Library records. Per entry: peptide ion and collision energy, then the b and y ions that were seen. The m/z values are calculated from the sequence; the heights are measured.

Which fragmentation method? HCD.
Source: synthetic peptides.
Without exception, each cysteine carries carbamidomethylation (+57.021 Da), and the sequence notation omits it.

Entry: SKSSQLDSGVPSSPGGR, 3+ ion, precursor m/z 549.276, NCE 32
BEGIN PEAKS
175.119,"2" [y1]
193.611,"3" [y4++]
216.134,"4" [b2]
329.169,"59" [y7++]
386.215,"16" [y4]
445.714,"2" [b9++]
473.247,"17" [y5]
518.257,"3" [b5]
560.279,"23" [y6]
631.341,"3" [b6]
657.331,"100" [y7]
746.368,"3" [b7]
833.400,"1" [b8]
890.421,"23" [b9]
989.490,"15" [b10]
END PEAKS

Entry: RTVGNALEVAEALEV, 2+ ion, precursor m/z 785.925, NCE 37
BEGIN PEAKS
118.086,"4" [y1]
247.129,"5" [y2]
258.156,"1" [b2]
356.709,"12" [b7++]
360.213,"1" [y3]
421.230,"38" [b8++]
470.764,"41" [b9++]
506.283,"20" [b10++]
528.289,"5" [b5]
570.804,"3" [b11++]
599.326,"20" [b6]
712.410,"20" [b7]
841.453,"100" [b8]
940.521,"28" [b9]
1011.558,"20" [b10]
1140.601,"30" [b11]
1211.638,"24" [b12]
1324.722,"4" [b13]
END PEAKS

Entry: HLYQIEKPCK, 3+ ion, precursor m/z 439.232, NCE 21
BEGIN PEAKS
404.196,"67" [y3]
414.214,"33" [b3]
533.273,"67" [y8++]
542.272,"100" [b4]
589.816,"67" [y9++]
661.334,"33" [y5]
END PEAKS

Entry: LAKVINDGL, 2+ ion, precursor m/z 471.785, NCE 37
BEGIN PEAKS
132.102,"100" [y1]
185.128,"25" [b2]
189.123,"47" [y2]
304.150,"8" [y3]
313.223,"25" [b3]
320.213,"2" [b6++]
377.727,"4" [b7++]
412.292,"87" [b4]
418.193,"8" [y4]
525.376,"19" [b5]
531.277,"5" [y5]
639.419,"7" [b6]
754.446,"2" [b7]
758.441,"12" [y7]
811.467,"7" [b8]
829.478,"7" [y8]
END PEAKS

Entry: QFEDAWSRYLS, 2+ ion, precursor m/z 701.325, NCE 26
BEGIN PEAKS
106.050,"11" [y1]
219.134,"23" [y2]
276.134,"48" [b2]
382.197,"5" [y3]
405.177,"20" [b3]
510.730,"22" [b8++]
520.204,"8" [b4]
538.298,"21" [y4]
591.241,"14" [b5]
592.262,"58" [b9++]
625.330,"100" [y5]
637.296,"2" [y10++]
648.804,"32" [b10++]
777.320,"3" [b6]
811.410,"77" [y6]
882.447,"39" [y7]
997.474,"46" [y8]
1020.453,"7" [b8]
1126.516,"59" [y9]
1183.517,"10" [b9]
1273.585,"8" [y10]
END PEAKS